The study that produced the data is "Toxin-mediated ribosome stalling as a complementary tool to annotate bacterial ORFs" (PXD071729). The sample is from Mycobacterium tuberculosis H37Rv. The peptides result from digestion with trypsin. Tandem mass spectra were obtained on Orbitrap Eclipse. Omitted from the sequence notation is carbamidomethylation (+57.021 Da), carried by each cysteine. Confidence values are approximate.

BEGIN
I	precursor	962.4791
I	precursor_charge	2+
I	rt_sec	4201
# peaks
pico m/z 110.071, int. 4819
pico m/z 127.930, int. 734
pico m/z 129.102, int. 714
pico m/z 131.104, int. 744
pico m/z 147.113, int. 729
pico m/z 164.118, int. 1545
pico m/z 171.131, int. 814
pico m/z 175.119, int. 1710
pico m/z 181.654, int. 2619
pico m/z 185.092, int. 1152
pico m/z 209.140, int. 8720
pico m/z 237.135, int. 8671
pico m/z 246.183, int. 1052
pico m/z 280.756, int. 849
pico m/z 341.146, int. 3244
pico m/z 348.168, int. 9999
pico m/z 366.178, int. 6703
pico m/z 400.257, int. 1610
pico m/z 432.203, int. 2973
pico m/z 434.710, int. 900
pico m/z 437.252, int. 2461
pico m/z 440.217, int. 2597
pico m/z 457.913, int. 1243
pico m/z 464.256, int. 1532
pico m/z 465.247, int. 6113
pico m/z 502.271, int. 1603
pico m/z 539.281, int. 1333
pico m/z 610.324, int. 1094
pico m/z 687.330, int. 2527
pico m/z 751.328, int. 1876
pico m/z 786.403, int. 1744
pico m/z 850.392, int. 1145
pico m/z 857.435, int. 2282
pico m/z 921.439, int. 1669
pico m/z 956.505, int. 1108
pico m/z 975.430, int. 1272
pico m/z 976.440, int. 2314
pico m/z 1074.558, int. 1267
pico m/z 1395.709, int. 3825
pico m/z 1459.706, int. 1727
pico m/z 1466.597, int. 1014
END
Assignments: {"y1": 147.113, "y2": 246.183, "y4": 464.256, "y7": 751.328, "y8": 850.392, "y9": 921.439, "y14": 1459.706, "b2": 237.135, "b3": 366.178, "b4": 465.247, "b9^2": 502.271, "b10": 1074.558, "y1-H2O": 129.102, "y4-CH4SO": 400.257, "y7-CH4SO": 687.330, "y8-CH4SO": 786.403, "y9-CH4SO": 857.435, "y10-CH4SO": 956.505, "y14-CH4SO": 1395.709, "b3-H2O": 348.168, "a2": 209.140, "a4": 437.252, "int. PDQ": 341.146, "int. VPDQ": 440.217, "int. PDQVV": 539.281, "int. PDQVVA": 610.324, "imm H": 110.071}
Sequences that fit:
- HVEVPDQVVAVGDDAM[Oxidation]VK (very strong, 99%)
Modifications: oxidation on M16; Calculated mass: 1922.9408 Da; Error: +1.5 ppm; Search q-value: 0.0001; From protein: Small ribosomal subunit protein bS1 (rpsA, P9WH43); Taxon: Mycobacterium tuberculosis; Neutral mass: 1922.944 Da; Residues the ladder does not order: H1-V2, P5-V9, G12-D14, A15-M16